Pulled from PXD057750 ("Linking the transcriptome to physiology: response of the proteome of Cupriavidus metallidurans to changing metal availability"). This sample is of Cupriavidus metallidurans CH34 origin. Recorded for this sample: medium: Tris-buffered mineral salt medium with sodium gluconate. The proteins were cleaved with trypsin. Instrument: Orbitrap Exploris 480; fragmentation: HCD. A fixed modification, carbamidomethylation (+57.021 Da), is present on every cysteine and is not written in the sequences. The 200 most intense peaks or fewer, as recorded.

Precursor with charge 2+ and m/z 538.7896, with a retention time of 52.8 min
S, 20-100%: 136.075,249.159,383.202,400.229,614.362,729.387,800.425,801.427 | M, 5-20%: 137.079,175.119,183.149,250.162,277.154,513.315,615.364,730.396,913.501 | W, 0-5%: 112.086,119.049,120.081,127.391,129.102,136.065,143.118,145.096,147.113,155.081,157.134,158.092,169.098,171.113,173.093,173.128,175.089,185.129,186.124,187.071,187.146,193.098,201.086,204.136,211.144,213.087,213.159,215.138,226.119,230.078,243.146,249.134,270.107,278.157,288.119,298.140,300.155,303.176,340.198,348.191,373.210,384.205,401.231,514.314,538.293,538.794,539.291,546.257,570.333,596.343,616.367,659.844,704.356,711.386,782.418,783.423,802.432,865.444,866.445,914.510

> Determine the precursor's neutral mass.
1075.565 Da, i.e. (m/z − 1.00728) × 2.

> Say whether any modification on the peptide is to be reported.
Negative.

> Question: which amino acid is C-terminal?
The residue is arginine (R).

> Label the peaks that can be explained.
175.119	y1 +R
303.176	y3 +GA
400.229	y4 +P
513.315	y5 +I
614.362	y6 +T
729.387	y7 +D
800.425	y8 +A
913.501	y9 +L
277.154	b2 +YL
348.191	b3 +A
158.092	y1-NH3
383.202	y4-NH3
782.418	y8-H2O
546.257	b5-H2O
249.159	a2
155.081	int. PG
157.134	int. LA-CO
183.149	int. IP-CO
185.129	int. LA
187.071	int. AD
187.146	int. TI-CO
211.144	int. IP
215.138	int. TI
226.119	int. PGA
270.107	int. ADT-H2O
288.119	int. ADT
300.155	int. LAD
112.086	Imm-R-NH3
136.075	Imm-Y
137.079	Imm-Y 13C
250.162	a2 13C
278.157	b2 13C
384.205	y4-NH3 13C
401.231	y4 13C
615.364	y6 13C
616.367	y6 13C2
730.396	y7 13C
783.423	y8-H2O 13C
801.427	y8 13C
802.432	y8 13C2
914.510	y9 13C

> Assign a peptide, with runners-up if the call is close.
YLADTIPGAR (confidence 99%)

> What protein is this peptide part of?
3-oxoadipate enol-lactonase (catD2, Q1LE88), residues 222 to 231.

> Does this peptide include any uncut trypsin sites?
It has none.

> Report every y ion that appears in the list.
y1, y3, y4, y5, y6, y7, y8 and y9.

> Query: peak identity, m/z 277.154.
The peak at m/z 277.154 belongs to b2, i.e. the first 2 residues (YL), charge 1+.